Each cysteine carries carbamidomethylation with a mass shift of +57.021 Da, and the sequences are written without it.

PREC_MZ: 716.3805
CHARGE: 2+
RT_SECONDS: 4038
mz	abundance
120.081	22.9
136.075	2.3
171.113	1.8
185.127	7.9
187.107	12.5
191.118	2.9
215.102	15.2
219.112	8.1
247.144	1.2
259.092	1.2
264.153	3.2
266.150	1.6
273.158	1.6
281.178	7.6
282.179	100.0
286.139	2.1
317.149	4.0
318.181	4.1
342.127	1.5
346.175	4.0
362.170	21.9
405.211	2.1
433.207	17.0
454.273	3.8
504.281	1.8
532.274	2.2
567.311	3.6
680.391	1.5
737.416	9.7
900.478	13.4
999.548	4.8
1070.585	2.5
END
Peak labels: 120.081 -> immonium F, 136.075 -> immonium Y, 171.113 -> AV internal, 185.127 -> y1, 187.107 -> a2, 191.118 -> FA-28 internal, 215.102 -> b2, 219.112 -> FA internal, 247.144 -> VF internal, 282.179 -> y2, 286.139 -> AVD internal, 318.181 -> VFA internal, 362.170 -> b3, 405.211 -> a4, 433.207 -> b4, 504.281 -> a5, 532.274 -> b5, 567.311 -> y5, 680.391 -> y6, 737.416 -> y7, 900.478 -> y8, 999.548 -> y9, 1070.585 -> y10
Suggested sequence: DVFAVYGIAVDPR[+10.0083]
Conf.: almost certain, 99%
Mods: a heavy SILAC label on R13
Monoisotopic mass: 1430.7433 Da
Explained intensity: 90%
Protein match: DNA-directed RNA polymerase I subunit RPA1 (POLR1A, O95602)
Protein's organism: Homo sapiens

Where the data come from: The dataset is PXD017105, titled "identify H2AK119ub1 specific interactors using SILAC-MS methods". Sample organism: Homo sapiens. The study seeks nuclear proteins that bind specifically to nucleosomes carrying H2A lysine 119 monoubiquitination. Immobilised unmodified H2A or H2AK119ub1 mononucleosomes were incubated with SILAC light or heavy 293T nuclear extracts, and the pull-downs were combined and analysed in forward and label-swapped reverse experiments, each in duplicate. Sample details: strain: HEK293T; material: nuclear extract pull-down; extract: mononucleosome pull-down, in-gel digest; bait: H2AK119ub1 mononucleosome and unmodified H2A mononucleosome mixed. Cleaved with trypsin. Instrument = Q Exactive; fragmentation = HCD.